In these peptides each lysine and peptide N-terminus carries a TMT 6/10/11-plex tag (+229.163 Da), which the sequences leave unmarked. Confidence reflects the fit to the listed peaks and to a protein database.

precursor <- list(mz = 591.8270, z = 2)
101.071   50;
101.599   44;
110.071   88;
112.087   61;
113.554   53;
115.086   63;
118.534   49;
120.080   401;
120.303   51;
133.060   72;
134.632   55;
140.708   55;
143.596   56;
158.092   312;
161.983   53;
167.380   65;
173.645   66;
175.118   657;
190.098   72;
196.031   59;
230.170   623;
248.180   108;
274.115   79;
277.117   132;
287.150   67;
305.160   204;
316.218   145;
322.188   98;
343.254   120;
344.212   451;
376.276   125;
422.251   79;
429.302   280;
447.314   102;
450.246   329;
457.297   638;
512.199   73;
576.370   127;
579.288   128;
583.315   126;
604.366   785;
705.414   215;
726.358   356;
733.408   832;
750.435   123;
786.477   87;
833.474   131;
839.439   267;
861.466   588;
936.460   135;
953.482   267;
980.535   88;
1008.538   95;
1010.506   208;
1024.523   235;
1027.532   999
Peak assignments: 101.071 [imm. Q]; 112.087 [imm. R-NH3]; 120.080 [imm. F]; 158.092 [y1-NH3]; 175.118 [y1]; 230.170 [tag ion]; 277.117 [internal FE]; 305.160 [y2-NH3]; 316.218 [a1]; 322.188 [y2]; 344.212 [b1]; 429.302 [a2]; 450.246 [y3]; 457.297 [b2]; 576.370 [a3]; 579.288 [y4]; 583.315 [parent-NH3^2]; 604.366 [b3]; 705.414 [a4]; 726.358 [y5]; 733.408 [b4]; 833.474 [a5]; 839.439 [y6]; 861.466 [b5]; 980.535 [a6]; 1008.538 [b6]
Sequence: NLFEQFR (firm)
Mods: only the fixed ones; Elemental formula: C52[13C]4H84N13[15N]O14; Precursor mass error: -0.1 ppm; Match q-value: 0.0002

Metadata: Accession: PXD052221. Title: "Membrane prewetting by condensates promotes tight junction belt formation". Origin (species): Canis lupus familiaris. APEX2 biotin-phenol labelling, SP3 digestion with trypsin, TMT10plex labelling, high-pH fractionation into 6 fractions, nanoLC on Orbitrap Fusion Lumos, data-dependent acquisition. Digestion of the proteins employed trypsin. Spectra were acquired on Orbitrap Fusion Lumos.